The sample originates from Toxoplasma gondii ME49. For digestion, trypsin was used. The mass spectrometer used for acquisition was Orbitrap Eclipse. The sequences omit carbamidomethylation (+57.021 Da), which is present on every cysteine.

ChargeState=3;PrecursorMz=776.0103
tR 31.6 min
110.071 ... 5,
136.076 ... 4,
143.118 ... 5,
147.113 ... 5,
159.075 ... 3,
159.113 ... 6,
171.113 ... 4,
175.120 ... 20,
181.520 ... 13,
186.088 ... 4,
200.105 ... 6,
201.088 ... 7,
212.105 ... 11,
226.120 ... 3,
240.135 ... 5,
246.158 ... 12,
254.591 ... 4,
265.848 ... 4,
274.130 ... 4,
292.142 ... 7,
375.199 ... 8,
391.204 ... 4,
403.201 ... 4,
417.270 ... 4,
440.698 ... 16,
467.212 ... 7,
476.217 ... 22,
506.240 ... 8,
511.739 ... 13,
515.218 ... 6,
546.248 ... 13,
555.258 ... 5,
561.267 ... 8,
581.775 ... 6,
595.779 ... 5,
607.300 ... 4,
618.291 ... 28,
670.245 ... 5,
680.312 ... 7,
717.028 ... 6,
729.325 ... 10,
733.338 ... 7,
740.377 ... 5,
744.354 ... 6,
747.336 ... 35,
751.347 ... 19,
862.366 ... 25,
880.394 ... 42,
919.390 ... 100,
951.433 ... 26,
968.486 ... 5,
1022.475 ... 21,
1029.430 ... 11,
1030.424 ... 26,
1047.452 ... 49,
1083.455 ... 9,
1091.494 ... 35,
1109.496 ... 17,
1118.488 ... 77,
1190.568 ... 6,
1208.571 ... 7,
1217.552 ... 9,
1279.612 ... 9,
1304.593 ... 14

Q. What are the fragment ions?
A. 175.120 = y(1); 246.158 = y(2); 375.199 = y(3); 561.267 = y(5); 618.291 = y(6); 747.336 = y(7); 862.366 = y(8); 919.390 = y(9); 1047.452 = y(10); 1118.488 = y(11); 1217.552 = y(12); 1304.593 = y(13); 292.142 = b(3); 506.240 = b(5); 680.312 = b(7); 751.347 = b(8); 880.394 = b(9); 440.698 = b(9)++; 951.433 = b(10); 476.217 = b(10)++; 1022.475 = b(11); 511.739 = b(11)++; 1109.496 = b(12); 555.258 = b(12)++; 1208.571 = b(13); 1279.612 = b(14); 729.325 = y(7)-H2O; 1029.430 = y(10)-H2O; 1030.424 = y(10)-NH3; 515.218 = y(10)-H2O++; 274.130 = b(3)-H2O; 733.338 = b(8)-H2O; 467.212 = b(10)-H2O++; 1091.494 = b(12)-H2O; 546.248 = b(12)-H2O++; 1190.568 = b(13)-H2O; 595.779 = b(13)-H2O++; 143.118 = internal VA-CO; 171.113 = internal VA; 186.088 = internal QG; 200.105 = internal AQ; 201.088 = internal AE; 110.071 = H immonium

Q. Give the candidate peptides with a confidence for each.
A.
- GPHVDSSAEAASVAQGDEGGEEAR: 99%